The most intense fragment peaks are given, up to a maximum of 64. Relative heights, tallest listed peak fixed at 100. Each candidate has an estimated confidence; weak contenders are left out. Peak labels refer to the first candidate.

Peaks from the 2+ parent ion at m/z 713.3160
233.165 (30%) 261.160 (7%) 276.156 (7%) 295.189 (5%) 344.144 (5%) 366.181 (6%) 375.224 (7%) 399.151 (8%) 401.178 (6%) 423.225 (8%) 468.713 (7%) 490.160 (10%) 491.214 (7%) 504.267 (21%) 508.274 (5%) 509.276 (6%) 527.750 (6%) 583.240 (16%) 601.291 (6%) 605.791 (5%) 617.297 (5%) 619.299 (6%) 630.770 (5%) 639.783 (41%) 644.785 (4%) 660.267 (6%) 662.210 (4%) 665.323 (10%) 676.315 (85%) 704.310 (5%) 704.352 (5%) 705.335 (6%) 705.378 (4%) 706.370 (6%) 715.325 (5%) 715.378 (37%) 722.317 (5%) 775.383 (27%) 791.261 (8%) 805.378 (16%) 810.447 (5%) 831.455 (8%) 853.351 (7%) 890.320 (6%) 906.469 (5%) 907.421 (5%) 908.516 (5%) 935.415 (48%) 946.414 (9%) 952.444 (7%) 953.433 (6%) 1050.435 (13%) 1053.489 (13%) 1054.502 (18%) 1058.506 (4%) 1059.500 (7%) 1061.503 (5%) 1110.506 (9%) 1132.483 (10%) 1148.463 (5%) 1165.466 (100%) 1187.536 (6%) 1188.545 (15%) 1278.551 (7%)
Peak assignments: 276.156 [y2] | 375.224 [y3] | 504.267 [y4] | 619.299 [y5] | 676.315 [y6] | 775.383 [y7] | 935.415 [y8] | 1050.435 [y9] | 1165.466 [y10] | 583.240 [y10^2] | 1278.551 [y11] | 639.783 [y11^2] | 261.160 [b2] | 491.214 [b4] | 630.770 [y11-H2O^2] | 233.165 [a2] | 704.310 [prec-H2O^2] | 344.144 [LN(deam)D internal] | 490.160 [N(deam)DC(cam)V internal]
Shortlist: {"FLN(deam)DC(cam)VGDEVEK": "very high, 99%"}
Chemical formula: C60H92N14O24S
Precursor mass error: +3.1 ppm
Intensity explained: 56%
Cleavages seen: 10 of 11
Precursor neutral mass: 1424.617 Da
Residues whose order the peaks leave open: E11-K12

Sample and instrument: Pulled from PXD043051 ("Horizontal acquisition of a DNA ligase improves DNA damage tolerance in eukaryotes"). The sample originates from Adineta vaga. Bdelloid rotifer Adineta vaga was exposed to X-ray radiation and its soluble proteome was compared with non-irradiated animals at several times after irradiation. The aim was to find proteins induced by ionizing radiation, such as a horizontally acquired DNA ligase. Recorded for this sample: material: whole animal soluble protein extract. The proteins had been digested by trypsin. The measurements were made on timsTOF Pro.